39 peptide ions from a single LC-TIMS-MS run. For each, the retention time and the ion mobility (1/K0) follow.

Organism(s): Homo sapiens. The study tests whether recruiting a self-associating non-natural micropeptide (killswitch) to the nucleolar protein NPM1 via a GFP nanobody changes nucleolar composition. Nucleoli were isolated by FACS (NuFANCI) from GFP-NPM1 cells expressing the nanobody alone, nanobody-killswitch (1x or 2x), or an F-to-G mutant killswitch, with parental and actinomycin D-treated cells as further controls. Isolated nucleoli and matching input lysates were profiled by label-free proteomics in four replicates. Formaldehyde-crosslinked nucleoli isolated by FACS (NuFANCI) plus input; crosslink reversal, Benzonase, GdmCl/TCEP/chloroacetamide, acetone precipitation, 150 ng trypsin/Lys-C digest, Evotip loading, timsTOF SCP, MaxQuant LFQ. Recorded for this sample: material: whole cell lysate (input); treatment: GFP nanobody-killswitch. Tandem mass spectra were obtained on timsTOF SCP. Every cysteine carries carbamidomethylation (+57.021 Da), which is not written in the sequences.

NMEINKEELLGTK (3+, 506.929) RT 29.2 min; 1/K0 = 0.761
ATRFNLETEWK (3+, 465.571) RT 31.9 min; 1/K0 = 0.756
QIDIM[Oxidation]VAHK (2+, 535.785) RT 25.4 min; 1/K0 = 0.899
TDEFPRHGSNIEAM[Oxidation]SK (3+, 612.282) RT 19.8 min; 1/K0 = 0.872
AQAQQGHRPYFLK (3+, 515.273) RT 18.0 min; 1/K0 = 0.837
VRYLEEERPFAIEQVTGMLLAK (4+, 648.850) RT 52.2 min; 1/K0 = 0.938
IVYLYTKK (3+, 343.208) RT 21.2 min; 1/K0 = 0.677
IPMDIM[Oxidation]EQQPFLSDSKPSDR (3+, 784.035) RT 49.7 min; 1/K0 = 0.958
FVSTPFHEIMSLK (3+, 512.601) RT 43.8 min; 1/K0 = 0.814
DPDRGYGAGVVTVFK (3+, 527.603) RT 34.8 min; 1/K0 = 0.837
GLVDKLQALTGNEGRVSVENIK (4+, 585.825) RT 42.8 min; 1/K0 = 0.864
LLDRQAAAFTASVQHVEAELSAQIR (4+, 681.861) RT 57.2 min; 1/K0 = 0.941
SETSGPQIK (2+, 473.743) RT 12.8 min; 1/K0 = 0.794
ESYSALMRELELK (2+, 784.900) RT 43.3 min; 1/K0 = 1.073
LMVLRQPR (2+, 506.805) RT 21.8 min; 1/K0 = 0.891
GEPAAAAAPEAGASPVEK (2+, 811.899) RT 19.9 min; 1/K0 = 1.059
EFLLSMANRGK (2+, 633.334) RT 32.7 min; 1/K0 = 0.970
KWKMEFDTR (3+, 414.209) RT 24.4 min; 1/K0 = 0.768
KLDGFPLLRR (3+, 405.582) RT 32.8 min; 1/K0 = 0.742
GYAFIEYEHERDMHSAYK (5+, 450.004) RT 27.1 min; 1/K0 = 0.773
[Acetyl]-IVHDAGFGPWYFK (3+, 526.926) RT 39.1 min; 1/K0 = 0.805
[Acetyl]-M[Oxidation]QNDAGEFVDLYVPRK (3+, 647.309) RT 42.2 min; 1/K0 = 0.930
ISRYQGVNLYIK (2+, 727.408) RT 30.4 min; 1/K0 = 1.037
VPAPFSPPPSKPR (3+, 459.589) RT 24.1 min; 1/K0 = 0.753
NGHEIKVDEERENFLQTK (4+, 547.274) RT 24.0 min; 1/K0 = 0.842
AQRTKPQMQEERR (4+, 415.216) RT 10.5 min; 1/K0 = 0.720
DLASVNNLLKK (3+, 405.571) RT 33.8 min; 1/K0 = 0.726
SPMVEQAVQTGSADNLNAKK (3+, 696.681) RT 24.9 min; 1/K0 = 0.969
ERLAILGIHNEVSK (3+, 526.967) RT 30.1 min; 1/K0 = 0.850
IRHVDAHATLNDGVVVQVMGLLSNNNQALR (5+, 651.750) RT 53.1 min; 1/K0 = 0.936
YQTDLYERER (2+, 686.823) RT 17.4 min; 1/K0 = 0.988
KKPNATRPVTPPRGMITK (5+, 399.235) RT 15.1 min; 1/K0 = 0.771
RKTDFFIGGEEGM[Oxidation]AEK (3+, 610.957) RT 24.0 min; 1/K0 = 0.859
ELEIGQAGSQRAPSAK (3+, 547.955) RT 19.4 min; 1/K0 = 0.880
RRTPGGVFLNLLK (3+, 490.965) RT 39.4 min; 1/K0 = 0.810
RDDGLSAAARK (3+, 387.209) RT 11.2 min; 1/K0 = 0.730
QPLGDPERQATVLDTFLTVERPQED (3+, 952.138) RT 50.4 min; 1/K0 = 1.042
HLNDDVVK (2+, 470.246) RT 13.4 min; 1/K0 = 0.834
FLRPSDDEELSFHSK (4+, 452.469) RT 28.0 min; 1/K0 = 0.772